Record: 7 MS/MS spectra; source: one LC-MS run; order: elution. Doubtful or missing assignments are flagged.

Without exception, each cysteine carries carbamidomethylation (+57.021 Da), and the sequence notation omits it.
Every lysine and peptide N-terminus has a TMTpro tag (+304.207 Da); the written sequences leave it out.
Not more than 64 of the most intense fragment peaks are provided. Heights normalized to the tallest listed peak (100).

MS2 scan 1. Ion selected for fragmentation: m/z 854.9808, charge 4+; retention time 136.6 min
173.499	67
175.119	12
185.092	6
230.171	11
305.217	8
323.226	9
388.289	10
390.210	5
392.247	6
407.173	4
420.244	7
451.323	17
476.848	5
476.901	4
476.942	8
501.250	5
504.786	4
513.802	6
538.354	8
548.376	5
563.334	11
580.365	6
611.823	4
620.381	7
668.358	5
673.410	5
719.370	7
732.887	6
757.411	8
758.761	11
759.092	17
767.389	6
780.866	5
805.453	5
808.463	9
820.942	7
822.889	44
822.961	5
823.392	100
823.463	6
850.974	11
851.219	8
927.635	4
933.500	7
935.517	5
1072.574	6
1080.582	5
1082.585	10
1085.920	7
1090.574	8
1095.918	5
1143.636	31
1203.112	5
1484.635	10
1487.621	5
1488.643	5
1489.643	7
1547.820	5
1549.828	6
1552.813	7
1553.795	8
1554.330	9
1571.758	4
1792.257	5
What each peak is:
  175.12 y1
  305.22 whole tag
  390.21 y3
  513.80 b3++
  563.33 b4++
  719.37 y6
  758.76 b11+++
  759.09 b11+++ 13C
  820.94 b8++
  933.50 y8
  1143.64 y10
Candidate sequences:
  KCEVLCNQSNKPITLTVEQSR [0.90]
From protein: Transmembrane 9 superfamily member 4 (Tm9sf4, Q8BH24)
Order taken from the database: K1-E3, L5-Q8, S9-K11, P12-I13, T14-L15, T16-E18, Q19-S20

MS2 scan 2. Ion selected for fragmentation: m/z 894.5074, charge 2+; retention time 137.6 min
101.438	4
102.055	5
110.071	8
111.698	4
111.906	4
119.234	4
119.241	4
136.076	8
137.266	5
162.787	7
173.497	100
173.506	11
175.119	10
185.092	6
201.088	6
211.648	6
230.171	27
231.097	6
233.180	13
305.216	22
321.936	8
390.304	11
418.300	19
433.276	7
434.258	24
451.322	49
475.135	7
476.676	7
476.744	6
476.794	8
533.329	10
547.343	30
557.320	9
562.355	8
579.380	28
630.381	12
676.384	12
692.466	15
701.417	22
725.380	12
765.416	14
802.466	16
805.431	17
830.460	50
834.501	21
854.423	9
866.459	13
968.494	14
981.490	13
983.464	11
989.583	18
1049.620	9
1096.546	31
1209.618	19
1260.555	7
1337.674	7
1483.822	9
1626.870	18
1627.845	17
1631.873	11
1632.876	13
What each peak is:
  102.06 Imm-E
  136.08 Imm-Y
  305.22 whole tag
  390.30 a1
  418.30 b1
  451.32 y1
  547.34 b2
  562.36 y2-NH3
  579.38 y2
  676.38 b3
  692.47 y3
  805.43 b4
  968.49 b5
  1096.55 b6
Candidate sequences:
  LEEEYQIQK [0.99]
From protein: ATP synthase mitochondrial F1 complex assembly factor 2 (Atpaf2, Q91YY4)
Order taken from the database: none

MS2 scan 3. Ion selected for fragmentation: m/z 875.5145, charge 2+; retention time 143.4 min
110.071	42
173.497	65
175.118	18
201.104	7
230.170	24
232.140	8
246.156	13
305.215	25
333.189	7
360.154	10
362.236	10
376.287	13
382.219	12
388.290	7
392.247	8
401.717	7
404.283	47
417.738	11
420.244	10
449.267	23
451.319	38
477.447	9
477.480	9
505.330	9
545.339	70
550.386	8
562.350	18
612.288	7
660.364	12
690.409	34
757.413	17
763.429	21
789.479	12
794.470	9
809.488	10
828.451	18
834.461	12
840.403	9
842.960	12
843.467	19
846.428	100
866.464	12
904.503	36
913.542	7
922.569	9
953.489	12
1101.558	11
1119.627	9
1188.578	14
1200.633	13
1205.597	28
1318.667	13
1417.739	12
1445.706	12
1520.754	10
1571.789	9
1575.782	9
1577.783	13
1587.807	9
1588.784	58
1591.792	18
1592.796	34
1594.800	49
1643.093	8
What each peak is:
  110.07 Imm-H
  305.22 whole tag
  392.25 b1
  451.32 y1
  505.33 b2
  550.39 y2
  757.41 b4
  809.49 y4
  828.45 b5
  922.57 y5
  1101.56 b7
  1200.63 b8
Candidate sequences:
  SLHDALCVVK [0.90]
Order taken from the database: H3-D4
Probable second peptide in the scan: GSIQVDGEDLVTGR, charge 2, m/z 875.47; its peaks: y1 175.12, y2 232.14, y3 333.19, b2 449.27, y5 545.34, b3 562.35, y6 660.36, b4 690.41, b5 789.48, y8 846.43, b6 904.50, y11 1188.58, b9 1205.60, b11 1417.74

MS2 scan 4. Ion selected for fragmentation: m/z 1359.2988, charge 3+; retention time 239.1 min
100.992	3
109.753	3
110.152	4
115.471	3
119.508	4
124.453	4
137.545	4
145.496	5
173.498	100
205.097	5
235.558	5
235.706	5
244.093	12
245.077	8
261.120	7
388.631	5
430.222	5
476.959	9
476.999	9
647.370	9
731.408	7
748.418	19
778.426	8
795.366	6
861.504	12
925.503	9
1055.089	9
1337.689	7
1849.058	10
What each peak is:
  244.09 y2-NH3
  261.12 y2
  647.37 b3
  748.42 b4
  861.50 b5
Candidate sequences:
  DNLTLWTSDM[+15.9949]QGDGEEQNKEALQDVEDENQ [0.60]

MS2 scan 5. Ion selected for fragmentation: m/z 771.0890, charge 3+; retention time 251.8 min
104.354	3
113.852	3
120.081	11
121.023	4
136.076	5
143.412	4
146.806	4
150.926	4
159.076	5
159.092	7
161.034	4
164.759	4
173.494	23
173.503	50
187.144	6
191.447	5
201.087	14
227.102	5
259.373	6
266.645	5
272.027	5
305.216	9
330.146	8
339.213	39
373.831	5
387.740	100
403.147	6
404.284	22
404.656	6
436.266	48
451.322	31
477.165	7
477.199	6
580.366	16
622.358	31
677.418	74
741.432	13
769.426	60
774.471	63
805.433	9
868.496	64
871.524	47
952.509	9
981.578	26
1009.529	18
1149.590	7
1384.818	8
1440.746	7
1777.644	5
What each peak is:
  120.08 Imm-F
  159.08 internal GT
  227.10 internal EP
  305.22 whole tag
  339.21 y3++
  387.74 y4++
  403.15 internal TGDE
  404.28 b1
  436.27 y5++
  451.32 y1
  580.37 y2
  622.36 b3
  677.42 y3
  741.43 a4
  769.43 b4
  774.47 y4
  868.50 b5
  871.52 y5
  981.58 b6
  1440.75 b11
Candidate sequences:
  VSMFVLGTGDEPPPEK [0.99]
From protein: Myoferlin (Myof, Q69ZN7)
Order taken from the database: S2-M3, G7-E11

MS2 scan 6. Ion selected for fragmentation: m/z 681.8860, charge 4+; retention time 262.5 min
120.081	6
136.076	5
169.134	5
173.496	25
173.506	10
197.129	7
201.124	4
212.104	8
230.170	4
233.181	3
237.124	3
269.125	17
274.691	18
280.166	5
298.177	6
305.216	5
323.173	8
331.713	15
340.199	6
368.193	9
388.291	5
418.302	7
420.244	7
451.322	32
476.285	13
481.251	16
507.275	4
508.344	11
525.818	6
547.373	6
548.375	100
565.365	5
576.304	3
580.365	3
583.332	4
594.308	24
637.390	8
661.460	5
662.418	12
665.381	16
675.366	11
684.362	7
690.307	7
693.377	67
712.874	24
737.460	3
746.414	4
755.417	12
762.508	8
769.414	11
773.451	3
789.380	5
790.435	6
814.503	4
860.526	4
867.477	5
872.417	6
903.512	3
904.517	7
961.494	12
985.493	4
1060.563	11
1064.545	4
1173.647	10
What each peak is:
  305.22 whole tag
  331.71 y3++
  418.30 b1
  451.32 y1
  476.29 b6++
  525.82 b7++
  565.37 y2
  583.33 b8++
  662.42 y3
  684.36 b10++
  712.87 b11++
  769.41 b12++
  814.50 b5
  860.53 y5
  867.48 b14-H2O++
Candidate sequences:
  IPEGIHVDSDGLITIPTPNK [0.90]
From protein: Elongation factor-like GTPase 1 (Efl1, Q8C0D5)
Order taken from the database: P2-I5, S9-D10, I13-I15, P16-T17

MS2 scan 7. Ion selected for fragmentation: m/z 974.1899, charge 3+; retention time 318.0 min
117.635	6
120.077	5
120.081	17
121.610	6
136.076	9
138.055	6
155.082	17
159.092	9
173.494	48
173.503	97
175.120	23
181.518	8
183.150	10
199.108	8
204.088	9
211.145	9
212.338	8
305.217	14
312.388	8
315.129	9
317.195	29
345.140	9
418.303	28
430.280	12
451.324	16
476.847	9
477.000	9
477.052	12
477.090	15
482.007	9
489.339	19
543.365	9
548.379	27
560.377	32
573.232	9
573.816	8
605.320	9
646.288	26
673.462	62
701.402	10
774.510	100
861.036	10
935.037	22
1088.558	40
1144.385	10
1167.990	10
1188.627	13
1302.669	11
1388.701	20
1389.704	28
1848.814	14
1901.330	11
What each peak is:
  120.08 Imm-F
  155.08 internal PG
  175.12 y1
  199.11 internal TP
  305.22 whole tag
  317.20 y3
  418.30 b1
  430.28 y4
  489.34 b2
  543.37 y5
  560.38 b3
  673.46 b4
  774.51 b5
  1088.56 y10
  1388.70 y13
  1389.70 y13 13C
Candidate sequences:
  LAALTPGFTGADISNVCNEAALIAAR [0.90]
From protein: Mitochondrial inner membrane m-AAA protease component AFG3L1 (Afg3l1, Q920A7)
Order taken from the database: P6-I13, S14-V16, C17-A21

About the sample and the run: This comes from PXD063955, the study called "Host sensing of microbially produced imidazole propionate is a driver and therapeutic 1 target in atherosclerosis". The material is from Mus musculus. Proteins were digested with trypsin. Fragmentation was carried out by HCD, with Orbitrap Fusion as the instrument.